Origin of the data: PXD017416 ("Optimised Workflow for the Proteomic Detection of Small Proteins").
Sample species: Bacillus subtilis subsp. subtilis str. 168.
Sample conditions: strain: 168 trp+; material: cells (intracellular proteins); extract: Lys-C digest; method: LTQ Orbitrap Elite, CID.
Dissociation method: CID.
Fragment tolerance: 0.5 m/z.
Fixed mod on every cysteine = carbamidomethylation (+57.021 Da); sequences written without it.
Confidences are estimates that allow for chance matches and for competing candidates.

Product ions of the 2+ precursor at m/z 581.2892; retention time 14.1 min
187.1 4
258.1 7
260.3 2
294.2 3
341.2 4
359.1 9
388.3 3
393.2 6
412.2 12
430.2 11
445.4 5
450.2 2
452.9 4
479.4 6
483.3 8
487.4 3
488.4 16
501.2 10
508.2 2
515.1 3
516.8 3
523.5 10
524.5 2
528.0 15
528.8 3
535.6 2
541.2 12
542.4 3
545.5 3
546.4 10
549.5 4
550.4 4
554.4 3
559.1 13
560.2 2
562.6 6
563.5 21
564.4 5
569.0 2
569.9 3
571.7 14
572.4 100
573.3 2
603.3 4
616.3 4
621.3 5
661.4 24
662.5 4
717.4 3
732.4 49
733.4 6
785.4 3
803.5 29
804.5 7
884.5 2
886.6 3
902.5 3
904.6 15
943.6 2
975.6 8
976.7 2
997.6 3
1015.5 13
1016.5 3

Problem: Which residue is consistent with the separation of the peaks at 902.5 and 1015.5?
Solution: The observed gap, 113.0, agrees with the residue mass of leucine or isoleucine (L/I), 113.1.

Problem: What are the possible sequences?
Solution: GEATAADTGGAIK (high)

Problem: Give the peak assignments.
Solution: [(187.1, "b2"), (258.1, "b3"), (260.3, "y2"), (341.2, "b4-H2O"), (359.1, "b4"), (388.3, "y4"), (412.2, "b5-H2O"), (430.2, "b5"), (445.4, "y5"), (483.3, "b6-H2O"), (488.4, "y11 2+"), (501.2, "b6"), (546.4, "y6"), (572.4, "prec-H2O 2+"), (616.3, "b7"), (661.4, "y7"), (662.5, "y7 iso1"), (717.4, "b8"), (732.4, "y8"), (733.4, "y8 iso1"), (785.4, "y9-H2O"), (803.5, "y9"), (804.5, "y9 iso1"), (886.6, "y10-H2O"), (902.5, "b11"), (904.6, "y10"), (975.6, "y11"), (976.7, "y11 iso1"), (1015.5, "b12"), (1016.5, "b12 iso1")]

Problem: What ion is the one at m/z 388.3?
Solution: That peak, m/z 388.3, is y4: the last 4 residues (GAIK), charge 1+.

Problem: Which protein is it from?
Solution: Cell wall-binding protein YocH (yocH, O34669), residues 247 to 259.

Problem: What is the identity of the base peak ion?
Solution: m/z 572.4 represents prec-H2O 2+, namely the whole peptide after loss of water.